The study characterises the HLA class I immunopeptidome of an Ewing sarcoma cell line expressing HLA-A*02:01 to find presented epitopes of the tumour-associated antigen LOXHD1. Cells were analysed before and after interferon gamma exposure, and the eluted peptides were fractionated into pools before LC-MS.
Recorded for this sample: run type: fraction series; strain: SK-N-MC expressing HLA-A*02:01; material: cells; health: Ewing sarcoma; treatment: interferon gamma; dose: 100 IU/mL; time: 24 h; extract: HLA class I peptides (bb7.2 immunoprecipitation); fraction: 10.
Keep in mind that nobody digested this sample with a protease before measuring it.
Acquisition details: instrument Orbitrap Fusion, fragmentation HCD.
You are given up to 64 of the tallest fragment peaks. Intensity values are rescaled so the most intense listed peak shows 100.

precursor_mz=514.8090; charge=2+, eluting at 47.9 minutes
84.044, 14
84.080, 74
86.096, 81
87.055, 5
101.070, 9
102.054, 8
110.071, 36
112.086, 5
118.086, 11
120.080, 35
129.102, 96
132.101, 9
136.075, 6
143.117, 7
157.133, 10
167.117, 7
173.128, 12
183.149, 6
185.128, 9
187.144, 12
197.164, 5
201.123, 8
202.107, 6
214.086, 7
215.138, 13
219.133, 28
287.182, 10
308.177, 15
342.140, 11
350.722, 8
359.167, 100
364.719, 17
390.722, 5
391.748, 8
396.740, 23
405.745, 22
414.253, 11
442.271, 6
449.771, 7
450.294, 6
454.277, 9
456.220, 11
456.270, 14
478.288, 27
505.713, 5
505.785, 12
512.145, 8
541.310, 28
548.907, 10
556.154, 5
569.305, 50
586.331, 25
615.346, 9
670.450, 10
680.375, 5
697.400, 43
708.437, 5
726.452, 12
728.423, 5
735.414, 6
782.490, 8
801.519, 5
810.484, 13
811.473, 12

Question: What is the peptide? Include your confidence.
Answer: RSDPLKLTV
Certainty: 99%

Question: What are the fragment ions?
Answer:
m/z 118.086: y1
m/z 219.133: y2
m/z 670.450: y6
m/z 359.167: b3
m/z 456.220: b4
m/z 569.305: b5
m/z 697.400: b6
m/z 810.484: b7
m/z 405.745: b7++
m/z 456.270: b8++
m/z 201.123: y2-H2O
m/z 342.140: b3-NH3
m/z 680.375: b6-NH3
m/z 396.740: b7-H2O++
m/z 541.310: a5
m/z 782.490: a7
m/z 84.080: K-NH3 immonium
m/z 86.096: L/I immonium
m/z 112.086: R-NH3 immonium

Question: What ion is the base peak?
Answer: At m/z 359.167: b3, corresponding to the first 3 residues (RSD), charge 1+.

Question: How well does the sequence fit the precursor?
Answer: The m/z calculates to 514.8086, so the error is +0.8 ppm.